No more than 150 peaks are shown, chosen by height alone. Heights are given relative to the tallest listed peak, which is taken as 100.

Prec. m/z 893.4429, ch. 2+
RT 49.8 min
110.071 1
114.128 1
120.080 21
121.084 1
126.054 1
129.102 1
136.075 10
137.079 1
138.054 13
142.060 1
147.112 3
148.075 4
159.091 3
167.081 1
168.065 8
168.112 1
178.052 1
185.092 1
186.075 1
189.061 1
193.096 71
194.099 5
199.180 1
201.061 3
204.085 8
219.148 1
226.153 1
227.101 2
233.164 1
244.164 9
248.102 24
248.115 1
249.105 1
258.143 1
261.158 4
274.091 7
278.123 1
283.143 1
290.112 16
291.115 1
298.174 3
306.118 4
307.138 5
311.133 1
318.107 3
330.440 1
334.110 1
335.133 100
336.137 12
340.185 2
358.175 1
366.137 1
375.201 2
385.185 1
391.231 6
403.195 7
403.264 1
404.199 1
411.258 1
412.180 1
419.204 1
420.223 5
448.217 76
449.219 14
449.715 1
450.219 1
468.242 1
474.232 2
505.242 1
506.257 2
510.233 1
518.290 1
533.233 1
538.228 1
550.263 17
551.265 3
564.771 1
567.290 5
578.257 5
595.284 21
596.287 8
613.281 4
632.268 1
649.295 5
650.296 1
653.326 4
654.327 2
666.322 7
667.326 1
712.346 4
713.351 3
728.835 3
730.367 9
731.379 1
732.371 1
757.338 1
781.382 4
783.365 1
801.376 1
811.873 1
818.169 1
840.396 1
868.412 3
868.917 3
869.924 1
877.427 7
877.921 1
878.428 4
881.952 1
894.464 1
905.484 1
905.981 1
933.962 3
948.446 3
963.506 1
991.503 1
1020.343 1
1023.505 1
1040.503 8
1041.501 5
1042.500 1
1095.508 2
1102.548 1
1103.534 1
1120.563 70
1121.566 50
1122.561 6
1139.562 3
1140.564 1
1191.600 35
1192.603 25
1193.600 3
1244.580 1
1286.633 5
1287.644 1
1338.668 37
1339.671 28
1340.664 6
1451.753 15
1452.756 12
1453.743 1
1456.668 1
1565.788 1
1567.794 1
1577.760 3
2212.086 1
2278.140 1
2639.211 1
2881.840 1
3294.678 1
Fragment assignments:
ion	m/z
y1	147.112
y2	244.164
y3	391.231
y4	506.257
y5	653.326
y6	781.382
y8	1023.505
y9	1120.563
y10	1191.600
y11	1338.668
y12	1451.753
y13	1565.788
b2	335.133
b3	448.217
b4	595.284
b5	666.322
y1-H2O	129.102
y2-H2O	226.153
y9-H2O	1102.548
y9-NH3	1103.534
b2-NH3	318.107
b4-NH3	578.257
b5-NH3	649.295
a1	193.096
a2	307.138
a3	420.223
a4	567.290
internal-PE	227.101
internal-LF-CO	233.164
internal-LF	261.158
internal-PEI	340.185
internal-NLF	375.201
internal-PEIQ	468.242
internal-QFDF	538.228
immonium F	120.080
immonium Y	136.075
immonium F iso1	121.084
immonium Y iso1	137.079
a1 iso1	194.099
b2 iso1	336.137
b3 iso1	449.219
b3 iso2	450.219
b4 iso1	596.287
b5-NH3 iso1	650.296
y5 iso1	654.327
b5 iso1	667.326
y9 iso1	1121.566
y9 iso2	1122.561
y10 iso1	1192.603
y10 iso2	1193.600
y11 iso1	1339.671
y11 iso2	1340.664
y12 iso1	1452.756
Peptide: [Carbamidomethyl]-YNLFAPEIQFDFPK - 0.80; or other - 0.20

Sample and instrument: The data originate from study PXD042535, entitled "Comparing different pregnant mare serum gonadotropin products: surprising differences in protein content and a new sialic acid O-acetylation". Species of origin: Equus caballus. 50 µg of each product digested by modified FASP (3K MWCO filter, DTT reduction, iodoacetamide alkylation) with trypsin or GluC for 16 h, C18 ZipTip desalting; LC-MS/MS on Q Exactive. Sample conditions: material: pregnant mare serum gonadotropin product; product: company B. Enzyme used for proteolysis: trypsin. Mass spectrometer: Q Exactive.